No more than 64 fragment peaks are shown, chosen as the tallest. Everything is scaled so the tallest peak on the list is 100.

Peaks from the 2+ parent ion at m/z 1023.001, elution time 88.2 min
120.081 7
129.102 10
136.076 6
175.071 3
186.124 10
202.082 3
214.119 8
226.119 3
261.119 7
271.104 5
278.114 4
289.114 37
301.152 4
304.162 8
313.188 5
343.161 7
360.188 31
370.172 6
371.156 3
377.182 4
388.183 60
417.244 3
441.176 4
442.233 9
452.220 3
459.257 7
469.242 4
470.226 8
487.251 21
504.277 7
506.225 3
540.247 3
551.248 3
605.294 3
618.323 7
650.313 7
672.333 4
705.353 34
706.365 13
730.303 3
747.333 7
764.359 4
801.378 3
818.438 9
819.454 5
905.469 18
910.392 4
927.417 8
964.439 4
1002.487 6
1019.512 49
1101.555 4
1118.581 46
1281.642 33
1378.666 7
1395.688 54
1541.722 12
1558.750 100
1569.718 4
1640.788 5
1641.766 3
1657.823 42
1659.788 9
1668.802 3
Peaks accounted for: [(304.162, "y2"), (417.244, "y3"), (504.277, "y4"), (618.323, "y5"), (705.353, "y6"), (818.438, "y7"), (905.469, "y8"), (1019.512, "y9"), (1118.581, "y10"), (1281.642, "y11"), (1395.688, "y12"), (1558.750, "y13"), (1657.823, "y14"), (175.071, "b2"), (289.114, "b3"), (388.183, "b4"), (487.251, "b5"), (650.313, "b6"), (764.359, "b7"), (927.417, "b8"), (1541.722, "b14"), (1002.487, "y9-17"), (1101.555, "y10-17"), (1378.666, "y12-17"), (1640.788, "y14-17"), (271.104, "b3-18"), (370.172, "b4-18"), (371.156, "b4-17"), (469.242, "b5-18"), (470.226, "b5-17"), (747.333, "b7-17"), (910.392, "b8-17"), (261.119, "a3"), (360.188, "a4"), (459.257, "a5"), (186.124, "NV-28 internal"), (202.082, "SN internal"), (214.119, "NV internal"), (278.114, "YN internal"), (301.152, "SNV internal"), (313.188, "NVV internal"), (377.182, "VYN internal"), (441.176, "YNY internal"), (540.247, "VYNY internal"), (136.076, "immonium Y")]
Leading candidate: SSNVVYNYVNSISNSLRE
Confidence: 0.99
Other possibilities: none close
Formula: C87H137N25O32
Calculated monoisotopic mass: 2043.9861 Da
Organism: Dicentrarchus labrax
Termini: one end was not made by the enzyme
Residues the ladder does not order: R17-E18

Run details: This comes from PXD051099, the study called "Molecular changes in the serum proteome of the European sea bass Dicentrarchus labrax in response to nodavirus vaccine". The origin of the sample is Dicentrarchus labrax. Cleavage enzyme: trypsin. Note that the instrument was Orbitrap Exploris 480.